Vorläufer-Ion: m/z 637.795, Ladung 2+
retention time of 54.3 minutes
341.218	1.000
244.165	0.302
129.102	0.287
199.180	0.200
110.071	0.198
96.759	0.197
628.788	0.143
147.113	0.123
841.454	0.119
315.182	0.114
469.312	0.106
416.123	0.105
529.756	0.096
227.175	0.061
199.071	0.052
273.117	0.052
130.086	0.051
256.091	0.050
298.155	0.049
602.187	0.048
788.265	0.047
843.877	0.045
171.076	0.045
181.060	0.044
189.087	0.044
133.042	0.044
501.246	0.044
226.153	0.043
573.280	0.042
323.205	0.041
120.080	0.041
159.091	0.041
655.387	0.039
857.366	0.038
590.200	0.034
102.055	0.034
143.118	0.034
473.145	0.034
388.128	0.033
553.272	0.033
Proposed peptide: ESGC[Carbamidomethyl]GEWKPPK 99%
Chemical formula: C55H83N15O18S
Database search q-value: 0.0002
Protein match: Calnexin (TRIADDRAFT_50321, B3RYH9)
Position in protein: 285-295
Neutral mass: 1273.575 Da
Fragment assignments: 102.055 (a1), 129.102 (y1-H2O), 130.086 (y1-NH3), 133.042 (immonium C(cam)), 147.113 (y1), 159.091 (immonium W), 189.087 (a2), 199.071 (b2-H2O), 226.153 (y2-H2O), 244.165 (y2), 256.091 (b3-H2O), 315.182 (internal WK), 323.205 (y3-H2O), 341.218 (y3), 416.123 (b4-H2O), 469.312 (y4), 473.145 (b5-H2O), 501.246 (y8++), 529.756 (y9++), 602.187 (b6-H2O), 628.788 (precursor-H2O++), 655.387 (y5), 788.265 (b7-H2O), 841.454 (y7)

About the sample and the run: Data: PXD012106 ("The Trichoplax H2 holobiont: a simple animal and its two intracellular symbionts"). Taxonomy: Trichoplax sp. H2. Conditions of this sample: material: whole animals. The proteins were cleaved with trypsin. Note that the data were acquired on Q Exactive with HCD fragmentation.